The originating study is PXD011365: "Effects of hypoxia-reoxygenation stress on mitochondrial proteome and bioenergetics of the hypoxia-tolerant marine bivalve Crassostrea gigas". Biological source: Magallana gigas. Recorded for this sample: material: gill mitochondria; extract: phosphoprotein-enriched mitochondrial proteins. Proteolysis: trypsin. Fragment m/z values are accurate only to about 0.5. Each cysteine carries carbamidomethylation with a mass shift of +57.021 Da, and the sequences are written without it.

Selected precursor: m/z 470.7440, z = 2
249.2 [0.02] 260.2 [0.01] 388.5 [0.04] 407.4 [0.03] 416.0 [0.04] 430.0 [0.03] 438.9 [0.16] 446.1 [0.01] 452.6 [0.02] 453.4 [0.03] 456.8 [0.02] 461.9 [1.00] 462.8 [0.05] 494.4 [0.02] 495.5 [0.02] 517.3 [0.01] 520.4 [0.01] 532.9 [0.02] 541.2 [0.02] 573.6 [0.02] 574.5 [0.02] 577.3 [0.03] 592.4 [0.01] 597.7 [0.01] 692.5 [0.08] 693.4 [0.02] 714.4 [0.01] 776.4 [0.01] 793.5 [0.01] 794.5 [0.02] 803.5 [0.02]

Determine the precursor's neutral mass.
Result 939.473 Da; calc: (m/z − 1.00728) × 2.

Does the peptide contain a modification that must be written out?
Yes. What should be reported: oxidation on M1.

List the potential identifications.
M(+15.99)TDGLFLK
Confidence: 0.99

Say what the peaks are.
249.2 is b2; 260.2 is y2; 388.5 is y7-H2O²⁺; 407.4 is y3; 461.9 is prec-H2O²⁺; 577.3 is y5; 692.5 is y6; 693.4 is y6 M+1; 794.5 is b7

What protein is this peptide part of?
Isocitrate dehydrogenase [NAD] subunit, mitochondrial (A0A8W8HLL3), residues 207 to 214 (other genes whose proteins hold it: 5).

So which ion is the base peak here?
The ion at m/z 461.9 is prec-H2O²⁺, corresponding to the whole peptide after loss of water.

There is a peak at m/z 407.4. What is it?
It is y3 at m/z 407.4: the last 3 residues (FLK), charge 1+.

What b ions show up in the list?
b2 and b7.